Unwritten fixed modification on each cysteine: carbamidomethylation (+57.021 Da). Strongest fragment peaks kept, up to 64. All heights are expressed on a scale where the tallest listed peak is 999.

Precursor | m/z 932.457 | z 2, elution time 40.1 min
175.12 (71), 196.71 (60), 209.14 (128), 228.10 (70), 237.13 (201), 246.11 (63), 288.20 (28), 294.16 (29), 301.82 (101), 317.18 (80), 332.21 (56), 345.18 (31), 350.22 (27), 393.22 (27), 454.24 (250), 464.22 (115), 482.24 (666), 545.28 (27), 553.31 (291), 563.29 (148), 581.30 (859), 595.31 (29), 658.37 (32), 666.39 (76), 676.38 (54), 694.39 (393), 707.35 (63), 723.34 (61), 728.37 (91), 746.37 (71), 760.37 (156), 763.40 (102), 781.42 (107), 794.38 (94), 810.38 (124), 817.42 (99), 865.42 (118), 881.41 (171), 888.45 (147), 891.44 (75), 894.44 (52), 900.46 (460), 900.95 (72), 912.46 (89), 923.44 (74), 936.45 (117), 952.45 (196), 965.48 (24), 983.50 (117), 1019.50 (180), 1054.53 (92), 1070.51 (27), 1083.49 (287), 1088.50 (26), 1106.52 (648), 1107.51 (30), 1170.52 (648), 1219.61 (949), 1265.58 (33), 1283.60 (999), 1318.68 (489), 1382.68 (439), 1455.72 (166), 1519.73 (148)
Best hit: STGVHVLSMAASGSSGM[Oxidation]LR - near certain, 99%
PTMs: oxidation on M17; Precursor neutral mass: 1862.899 Da
Assignments:
1283.60	y13
1219.61	y13-CH4SO
581.30	b6
482.24	b5
1106.52	y12-CH4SO
1170.52	y12
1318.68	y14-CH4SO
900.46	p-CH4SO²⁺
1382.68	y14
694.39	b7
553.31	a6
1083.49	y11
454.24	a5
237.13	VH internal
952.45	y10
881.41	y9
760.37	y15²⁺
1519.73	y15
563.29	b6-H2O
888.45	y10-CH4SO
209.14	VH-CO internal
810.38	y8
983.50	b10
464.22	b5-H2O
781.42	b8
763.40	b8-H2O
817.42	y9-CH4SO
1054.53	b11
728.37	y15-CH4SO²⁺
912.46	b9
317.18	a4
666.39	a7
923.44	p-H2O²⁺
175.12	y1
746.37	y8-CH4SO
228.10	b3-H2O
246.11	b3
723.34	y7
676.38	b7-H2O
894.44	b9-H2O
345.18	b4
294.16	GVH internal
288.20	y2
393.22	GVHV internal
350.22	HVL internal
965.48	b10-H2O

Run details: Sample origin: Sordaria macrospora. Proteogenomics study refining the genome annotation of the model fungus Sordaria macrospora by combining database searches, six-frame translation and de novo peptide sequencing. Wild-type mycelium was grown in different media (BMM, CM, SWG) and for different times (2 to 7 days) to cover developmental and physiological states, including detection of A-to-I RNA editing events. The proteins underwent trypsin digestion.